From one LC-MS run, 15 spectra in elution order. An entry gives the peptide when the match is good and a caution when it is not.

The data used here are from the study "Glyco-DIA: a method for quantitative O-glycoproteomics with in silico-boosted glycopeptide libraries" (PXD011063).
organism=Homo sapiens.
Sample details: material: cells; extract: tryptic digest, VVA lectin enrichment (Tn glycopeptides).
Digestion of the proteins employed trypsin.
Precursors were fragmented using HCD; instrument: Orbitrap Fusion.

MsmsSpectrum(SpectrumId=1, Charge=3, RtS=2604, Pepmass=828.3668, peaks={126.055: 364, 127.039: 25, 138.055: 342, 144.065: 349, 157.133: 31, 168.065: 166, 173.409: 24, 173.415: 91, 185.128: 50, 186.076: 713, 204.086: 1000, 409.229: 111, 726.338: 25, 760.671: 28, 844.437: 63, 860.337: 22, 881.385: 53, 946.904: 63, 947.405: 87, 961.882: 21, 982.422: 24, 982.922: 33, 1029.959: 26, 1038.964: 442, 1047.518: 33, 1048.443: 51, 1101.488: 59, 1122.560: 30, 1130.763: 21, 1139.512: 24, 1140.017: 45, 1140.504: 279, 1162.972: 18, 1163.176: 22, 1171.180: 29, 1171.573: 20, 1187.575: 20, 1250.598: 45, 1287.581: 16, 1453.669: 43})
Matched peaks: no assignments
Peptide call: none found

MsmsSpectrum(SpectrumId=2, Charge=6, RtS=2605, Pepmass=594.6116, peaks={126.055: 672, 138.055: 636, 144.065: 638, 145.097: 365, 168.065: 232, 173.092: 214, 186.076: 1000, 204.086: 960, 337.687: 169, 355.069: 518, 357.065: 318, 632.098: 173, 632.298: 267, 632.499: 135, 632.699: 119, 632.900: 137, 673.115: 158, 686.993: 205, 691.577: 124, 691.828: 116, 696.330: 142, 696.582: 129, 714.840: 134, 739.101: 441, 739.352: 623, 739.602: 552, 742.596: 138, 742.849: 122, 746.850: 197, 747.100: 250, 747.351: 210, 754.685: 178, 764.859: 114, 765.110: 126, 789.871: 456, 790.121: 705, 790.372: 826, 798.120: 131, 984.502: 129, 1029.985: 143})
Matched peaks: no assignments
Peptide call: unidentified

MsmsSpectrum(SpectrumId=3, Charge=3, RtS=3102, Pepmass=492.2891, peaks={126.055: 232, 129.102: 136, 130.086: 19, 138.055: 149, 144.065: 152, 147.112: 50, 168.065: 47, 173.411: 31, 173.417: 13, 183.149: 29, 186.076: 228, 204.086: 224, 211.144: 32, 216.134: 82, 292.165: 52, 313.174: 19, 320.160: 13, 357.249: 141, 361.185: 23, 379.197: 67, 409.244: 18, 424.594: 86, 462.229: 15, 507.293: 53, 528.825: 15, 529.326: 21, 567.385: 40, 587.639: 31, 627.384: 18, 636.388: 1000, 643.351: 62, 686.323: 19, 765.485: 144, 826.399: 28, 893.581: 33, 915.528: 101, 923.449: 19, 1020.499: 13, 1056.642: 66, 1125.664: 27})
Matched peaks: y1 (147.112), y3 (357.249), y5 (567.385), y7 (765.485), y8 (893.581), y9 (1056.642), y9++ (528.825), b2 (216.134), b3 (379.197), b4 (507.293), b8 (915.528), b10 (1125.664), y1-H2O (129.102), y1-NH3 (130.086), b3-H2O (361.185), HexNAc fragment (138.055), HexNAc fragment (144.065), HexNAc-2H2O (168.065), HexNAc-H2O (186.076), HexNAc (204.086), Y0+++ (424.594), Y0++ (636.388), internal-PI-CO (183.149), internal-PI (211.144), internal-KY (292.165), internal-PTPI (409.244)
Peptide call: SKYKPTPIPIK and O-linked sugar of composition HexNAc1 (+203.079 Da), position not fixed by the fragments
Reliability: 0.90

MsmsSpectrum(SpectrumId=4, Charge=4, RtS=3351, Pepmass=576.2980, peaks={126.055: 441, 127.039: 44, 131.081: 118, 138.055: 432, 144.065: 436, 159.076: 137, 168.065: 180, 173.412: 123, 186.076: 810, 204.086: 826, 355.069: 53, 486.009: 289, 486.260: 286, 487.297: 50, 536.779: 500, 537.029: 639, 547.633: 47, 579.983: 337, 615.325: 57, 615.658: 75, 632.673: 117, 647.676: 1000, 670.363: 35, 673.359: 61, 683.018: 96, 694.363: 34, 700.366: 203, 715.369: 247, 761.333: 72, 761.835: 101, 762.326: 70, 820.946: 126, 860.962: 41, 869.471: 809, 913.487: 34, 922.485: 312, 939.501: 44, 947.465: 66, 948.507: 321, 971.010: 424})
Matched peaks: no assignments
Peptide call: unassigned

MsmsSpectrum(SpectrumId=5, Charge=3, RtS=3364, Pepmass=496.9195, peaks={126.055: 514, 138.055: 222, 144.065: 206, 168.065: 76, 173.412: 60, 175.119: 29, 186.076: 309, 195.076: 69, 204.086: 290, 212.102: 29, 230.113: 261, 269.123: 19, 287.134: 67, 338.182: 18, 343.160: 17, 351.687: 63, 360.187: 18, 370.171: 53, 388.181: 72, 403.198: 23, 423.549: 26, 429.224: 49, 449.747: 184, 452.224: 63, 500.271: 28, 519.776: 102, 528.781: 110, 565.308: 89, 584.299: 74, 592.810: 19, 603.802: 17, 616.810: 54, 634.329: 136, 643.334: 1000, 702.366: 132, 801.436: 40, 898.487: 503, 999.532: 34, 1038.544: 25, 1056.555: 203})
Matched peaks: y1 (175.119), y2 (338.182), y3 (452.224), y4 (565.308), y5 (702.366), y5++ (351.687), y6 (801.436), y7 (898.487), y7++ (449.747), y8 (999.532), y8++ (500.271), y9 (1056.555), y9++ (528.781), y10++ (592.810), b2 (230.113), b3 (287.134), b4 (388.181), b6 (584.299), y9-H2O (1038.544), y9-H2O++ (519.776), b2-H2O (212.102), b3-H2O (269.123), b4-H2O (370.171), a4 (360.187), HexNAc fragment (138.055), HexNAc fragment (144.065), HexNAc-2H2O (168.065), HexNAc-H2O (186.076), HexNAc (204.086), Y0+++ (429.224), Y0++ (643.334)
Peptide call: TQGTPVHLNYR with O-linked sugar of composition HexNAc1 (+203.079 Da); the site is not settled
Reliability: 0.90

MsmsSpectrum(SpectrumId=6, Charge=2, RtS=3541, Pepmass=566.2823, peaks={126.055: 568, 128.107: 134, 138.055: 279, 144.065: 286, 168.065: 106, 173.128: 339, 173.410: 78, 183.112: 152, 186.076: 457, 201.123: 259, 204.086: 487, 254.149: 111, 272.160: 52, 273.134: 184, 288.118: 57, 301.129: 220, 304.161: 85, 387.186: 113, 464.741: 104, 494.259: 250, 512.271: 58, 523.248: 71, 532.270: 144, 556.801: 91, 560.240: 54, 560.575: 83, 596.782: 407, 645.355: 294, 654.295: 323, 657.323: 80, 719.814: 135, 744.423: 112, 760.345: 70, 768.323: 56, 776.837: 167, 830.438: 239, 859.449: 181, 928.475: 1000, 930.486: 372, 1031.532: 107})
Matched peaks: y4 (494.259), y5 (657.323), b3 (272.160), b5 (532.270), b3-H2O (254.149), HexNAc fragment (138.055), HexNAc fragment (144.065), HexNAc-2H2O (168.065), HexNAc-H2O (186.076), HexNAc (204.086), Y0++ (464.741), Y0 (928.475)
Peptide call: TGLYPSYK plus O-linked sugar of composition HexNAc1 (+203.079 Da), site not determined
Reliability: 0.90

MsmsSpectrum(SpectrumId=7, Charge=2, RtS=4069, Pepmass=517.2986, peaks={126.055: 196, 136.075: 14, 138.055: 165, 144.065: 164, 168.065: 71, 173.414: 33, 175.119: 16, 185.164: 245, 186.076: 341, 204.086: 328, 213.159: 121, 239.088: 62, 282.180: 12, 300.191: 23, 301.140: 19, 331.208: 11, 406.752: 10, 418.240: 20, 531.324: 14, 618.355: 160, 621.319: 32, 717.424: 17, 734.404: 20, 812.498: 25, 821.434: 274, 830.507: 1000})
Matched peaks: y1 (175.119), y3 (331.208), y4 (418.240), y5 (531.324), y6 (618.355), y7 (717.424), b2 (213.159), b3 (300.191), b3-H2O (282.180), a2 (185.164), HexNAc fragment (138.055), HexNAc fragment (144.065), HexNAc-2H2O (168.065), HexNAc-H2O (186.076), HexNAc (204.086), Y0 (830.507)
Peptide call: LVSISVGR and O-linked sugar of composition HexNAc1 (+203.079 Da), position not fixed by the fragments
Reliability: 0.90

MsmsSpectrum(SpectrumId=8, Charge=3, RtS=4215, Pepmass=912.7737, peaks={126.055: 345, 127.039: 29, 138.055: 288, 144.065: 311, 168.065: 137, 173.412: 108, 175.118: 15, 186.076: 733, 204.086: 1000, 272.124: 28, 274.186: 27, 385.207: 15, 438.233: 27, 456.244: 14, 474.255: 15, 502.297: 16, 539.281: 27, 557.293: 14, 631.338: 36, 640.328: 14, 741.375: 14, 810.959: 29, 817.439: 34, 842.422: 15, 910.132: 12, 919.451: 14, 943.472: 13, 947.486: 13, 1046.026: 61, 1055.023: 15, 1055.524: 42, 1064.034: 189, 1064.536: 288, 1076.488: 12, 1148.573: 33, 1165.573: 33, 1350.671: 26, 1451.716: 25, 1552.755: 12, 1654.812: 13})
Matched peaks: y1 (175.118), y2 (274.186), y4 (502.297), y5 (631.338), y7 (817.439), y10 (1148.573), y12 (1350.671), y13 (1451.716), y14 (1552.755), b5 (474.255), b3-H2O (272.124), b4-H2O (385.207), b5-H2O (456.244), b6-H2O (557.293), HexNAc fragment (138.055), HexNAc fragment (144.065), HexNAc-2H2O (168.065), HexNAc-H2O (186.076), HexNAc (204.086), Y0++ (1064.034), Y1++ (1165.573), Y0++ 13C (1064.536)
Peptide call: TTSIATTTTTTTESVEEVVR with O-linked sugar of composition HexNAc3 (+609.238 Da) (unlocalised)
Reliability: 0.90

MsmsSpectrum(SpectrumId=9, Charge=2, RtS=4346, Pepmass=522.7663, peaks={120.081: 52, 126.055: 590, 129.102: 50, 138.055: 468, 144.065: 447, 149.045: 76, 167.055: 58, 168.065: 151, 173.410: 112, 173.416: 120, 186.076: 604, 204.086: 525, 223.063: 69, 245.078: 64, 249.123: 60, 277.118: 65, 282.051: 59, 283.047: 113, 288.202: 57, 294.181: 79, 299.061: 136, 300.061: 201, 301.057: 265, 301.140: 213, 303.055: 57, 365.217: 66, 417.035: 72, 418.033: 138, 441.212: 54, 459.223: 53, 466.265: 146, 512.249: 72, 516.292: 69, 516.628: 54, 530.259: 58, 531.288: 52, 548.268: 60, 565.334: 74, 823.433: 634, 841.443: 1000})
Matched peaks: y2 (294.181), y3 (365.217), y4 (466.265), y5 (565.334), b2 (277.118), b5 (548.268), y1-H2O (129.102), b4-H2O (459.223), b5-H2O (530.259), a2 (249.123), HexNAc fragment (138.055), HexNAc fragment (144.065), HexNAc-2H2O (168.065), HexNAc-H2O (186.076), HexNAc (204.086), Y0 (841.443), Imm-F (120.081)
Peptide call: EFVT(O-HexNAc1)AFK
Reliability: 0.90

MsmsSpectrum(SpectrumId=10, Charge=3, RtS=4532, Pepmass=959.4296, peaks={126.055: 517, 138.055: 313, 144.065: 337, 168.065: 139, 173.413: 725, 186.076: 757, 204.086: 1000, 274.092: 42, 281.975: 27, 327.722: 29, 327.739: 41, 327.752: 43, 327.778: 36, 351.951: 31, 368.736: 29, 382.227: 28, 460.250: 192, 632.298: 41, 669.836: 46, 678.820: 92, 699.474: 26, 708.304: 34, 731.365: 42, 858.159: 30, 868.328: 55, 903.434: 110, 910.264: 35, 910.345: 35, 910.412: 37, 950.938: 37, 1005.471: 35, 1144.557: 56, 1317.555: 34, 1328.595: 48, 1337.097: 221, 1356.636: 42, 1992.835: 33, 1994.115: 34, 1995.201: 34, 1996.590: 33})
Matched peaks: no assignments
Peptide call: unknown

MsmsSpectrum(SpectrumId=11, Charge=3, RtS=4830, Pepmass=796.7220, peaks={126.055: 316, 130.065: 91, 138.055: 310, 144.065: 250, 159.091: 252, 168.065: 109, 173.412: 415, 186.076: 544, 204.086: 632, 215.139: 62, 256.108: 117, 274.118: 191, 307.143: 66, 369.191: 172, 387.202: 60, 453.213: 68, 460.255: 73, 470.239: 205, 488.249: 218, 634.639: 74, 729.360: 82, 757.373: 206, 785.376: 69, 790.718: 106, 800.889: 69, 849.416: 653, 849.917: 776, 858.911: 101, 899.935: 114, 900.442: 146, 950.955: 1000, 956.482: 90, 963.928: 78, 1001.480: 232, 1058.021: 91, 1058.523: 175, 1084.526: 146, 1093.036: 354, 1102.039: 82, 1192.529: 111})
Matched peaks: no assignments
Peptide call: unidentified

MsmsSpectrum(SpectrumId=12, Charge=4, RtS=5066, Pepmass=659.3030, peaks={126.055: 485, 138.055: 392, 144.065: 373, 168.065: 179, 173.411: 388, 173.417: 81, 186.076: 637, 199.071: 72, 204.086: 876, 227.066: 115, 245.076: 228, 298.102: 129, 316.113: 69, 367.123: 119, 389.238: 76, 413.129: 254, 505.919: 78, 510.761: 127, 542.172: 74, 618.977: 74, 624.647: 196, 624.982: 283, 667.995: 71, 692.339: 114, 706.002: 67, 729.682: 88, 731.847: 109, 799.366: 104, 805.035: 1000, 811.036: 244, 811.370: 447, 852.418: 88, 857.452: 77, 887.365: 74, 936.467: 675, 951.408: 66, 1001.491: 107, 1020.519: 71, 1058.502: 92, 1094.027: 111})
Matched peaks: no assignments
Peptide call: none found

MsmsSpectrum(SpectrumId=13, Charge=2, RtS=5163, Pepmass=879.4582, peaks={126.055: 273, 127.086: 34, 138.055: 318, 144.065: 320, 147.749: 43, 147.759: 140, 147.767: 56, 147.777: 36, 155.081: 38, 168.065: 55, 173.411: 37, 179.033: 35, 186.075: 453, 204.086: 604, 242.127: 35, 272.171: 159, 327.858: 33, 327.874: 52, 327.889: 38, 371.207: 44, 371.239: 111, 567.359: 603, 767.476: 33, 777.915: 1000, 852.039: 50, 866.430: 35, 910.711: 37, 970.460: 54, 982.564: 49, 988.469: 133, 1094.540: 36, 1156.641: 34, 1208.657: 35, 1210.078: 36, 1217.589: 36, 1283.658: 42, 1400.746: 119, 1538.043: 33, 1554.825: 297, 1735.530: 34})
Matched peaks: y2 (272.171), y3 (371.239), y5 (567.359), y7 (767.476), y9 (982.564), y13 (1400.746), b2 (155.081), b10 (988.469), b13 (1283.658), b10-H2O (970.460), a2 (127.086), HexNAc fragment (138.055), HexNAc fragment (144.065), HexNAc-2H2O (168.065), HexNAc-H2O (186.075), HexNAc (204.086), Y0++ (777.915), Y0 (1554.825)
Peptide call: GPPFSSSQSIPVVPR with O-linked sugar of composition HexNAc1 (+203.079 Da); the site is not settled
Reliability: 0.90

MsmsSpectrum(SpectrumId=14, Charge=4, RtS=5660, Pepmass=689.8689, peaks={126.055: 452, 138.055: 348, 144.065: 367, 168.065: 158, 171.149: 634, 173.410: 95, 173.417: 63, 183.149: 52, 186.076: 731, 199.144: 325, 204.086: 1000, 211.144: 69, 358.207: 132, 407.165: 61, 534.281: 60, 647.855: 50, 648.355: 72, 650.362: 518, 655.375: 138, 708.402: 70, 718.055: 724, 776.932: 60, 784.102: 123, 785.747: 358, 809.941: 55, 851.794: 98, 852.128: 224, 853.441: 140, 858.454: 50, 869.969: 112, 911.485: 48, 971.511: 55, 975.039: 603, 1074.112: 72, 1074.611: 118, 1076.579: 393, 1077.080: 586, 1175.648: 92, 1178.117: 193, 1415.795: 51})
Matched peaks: no assignments
Peptide call: no confident match

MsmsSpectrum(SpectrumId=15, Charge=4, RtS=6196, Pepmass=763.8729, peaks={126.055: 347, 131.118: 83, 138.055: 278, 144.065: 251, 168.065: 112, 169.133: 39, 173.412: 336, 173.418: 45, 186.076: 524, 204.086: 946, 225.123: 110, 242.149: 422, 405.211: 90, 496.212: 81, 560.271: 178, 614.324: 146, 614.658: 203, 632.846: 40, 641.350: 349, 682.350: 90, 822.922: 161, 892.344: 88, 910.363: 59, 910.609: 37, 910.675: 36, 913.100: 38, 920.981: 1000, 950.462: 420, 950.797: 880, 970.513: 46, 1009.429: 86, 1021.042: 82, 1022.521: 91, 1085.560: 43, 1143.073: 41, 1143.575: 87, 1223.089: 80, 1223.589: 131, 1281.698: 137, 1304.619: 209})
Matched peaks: no assignments
Peptide call: no reliable match